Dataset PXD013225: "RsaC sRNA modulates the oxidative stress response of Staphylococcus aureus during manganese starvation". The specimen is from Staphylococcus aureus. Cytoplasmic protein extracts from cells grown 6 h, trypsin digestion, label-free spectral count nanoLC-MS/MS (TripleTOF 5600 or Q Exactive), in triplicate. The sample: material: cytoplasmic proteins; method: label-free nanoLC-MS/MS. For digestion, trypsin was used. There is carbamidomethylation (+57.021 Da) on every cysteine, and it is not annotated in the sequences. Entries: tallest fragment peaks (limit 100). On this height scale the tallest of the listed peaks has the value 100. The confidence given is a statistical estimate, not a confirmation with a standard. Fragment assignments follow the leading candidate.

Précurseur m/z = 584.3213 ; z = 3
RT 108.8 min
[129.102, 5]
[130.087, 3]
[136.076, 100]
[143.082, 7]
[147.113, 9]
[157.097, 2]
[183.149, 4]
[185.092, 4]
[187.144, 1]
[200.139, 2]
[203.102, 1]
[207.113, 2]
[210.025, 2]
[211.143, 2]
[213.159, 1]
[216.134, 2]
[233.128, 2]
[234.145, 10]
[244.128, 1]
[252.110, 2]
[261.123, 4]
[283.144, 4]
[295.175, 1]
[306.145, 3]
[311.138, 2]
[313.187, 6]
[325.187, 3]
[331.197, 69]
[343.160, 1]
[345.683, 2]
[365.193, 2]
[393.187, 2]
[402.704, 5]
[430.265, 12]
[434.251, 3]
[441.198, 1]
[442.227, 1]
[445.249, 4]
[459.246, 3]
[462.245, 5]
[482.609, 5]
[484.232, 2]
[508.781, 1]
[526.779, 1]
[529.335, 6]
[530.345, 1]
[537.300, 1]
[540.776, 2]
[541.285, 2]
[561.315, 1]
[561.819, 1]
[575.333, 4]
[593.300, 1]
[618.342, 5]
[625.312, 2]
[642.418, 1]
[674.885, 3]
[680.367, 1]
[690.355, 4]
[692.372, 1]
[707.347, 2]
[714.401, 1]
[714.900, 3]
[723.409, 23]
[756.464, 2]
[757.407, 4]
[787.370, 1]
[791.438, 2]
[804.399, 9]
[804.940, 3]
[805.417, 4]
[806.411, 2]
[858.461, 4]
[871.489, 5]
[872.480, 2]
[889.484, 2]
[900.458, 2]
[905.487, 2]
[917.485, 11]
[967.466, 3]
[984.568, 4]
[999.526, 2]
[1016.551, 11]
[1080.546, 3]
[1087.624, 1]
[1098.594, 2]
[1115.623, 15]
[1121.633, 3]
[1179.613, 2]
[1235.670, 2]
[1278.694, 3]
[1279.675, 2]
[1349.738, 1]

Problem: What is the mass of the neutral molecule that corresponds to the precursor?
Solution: 1749.942 Da, calculated as (m/z − 1.00728) × 3.

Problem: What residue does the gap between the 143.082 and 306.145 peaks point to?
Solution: The spacing comes out at 163.063. That corresponds to tyrosine (Y), residue mass 163.063.

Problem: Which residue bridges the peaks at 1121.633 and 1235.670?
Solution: The difference is 114.037, which corresponds to asparagine (N), residue mass 114.043.

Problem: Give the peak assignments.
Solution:
m/z 147.113: y1
m/z 234.145: y2
m/z 331.197: y3
m/z 430.265: y4
m/z 529.335: y5
m/z 642.418: y6
m/z 756.464: y7
m/z 871.489: y8
m/z 984.568: y9
m/z 1121.633: y10
m/z 561.315: y10++
m/z 1235.670: y11
m/z 618.342: y11++
m/z 674.885: y12++
m/z 723.409: y13++
m/z 482.609: y13+++
m/z 804.940: y14++
m/z 143.082: b2
m/z 306.145: b3
m/z 129.102: y1-H2O
m/z 130.087: y1-NH3
m/z 216.134: y2-H2O
m/z 313.187: y3-H2O
m/z 157.097: y3-H2O++
m/z 714.401: y13-H2O++
m/z 714.900: y13-NH3++
m/z 183.149: internal PI-CO
m/z 185.092: internal PS
m/z 211.143: internal PI
m/z 213.159: internal IV
m/z 233.128: internal YP-CO
m/z 252.110: internal NH
m/z 261.123: internal YP
m/z 325.187: internal PIN
m/z 343.160: internal IDN
m/z 365.193: internal INH
m/z 442.227: internal DNIV
m/z 462.245: internal PINH
m/z 575.333: internal PINHI
m/z 690.355: internal PINHID
m/z 136.076: Y immonium
m/z 561.819: y10++ 13C

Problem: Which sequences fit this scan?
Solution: AAYPINHIDNIVVPSK
Reliability: very high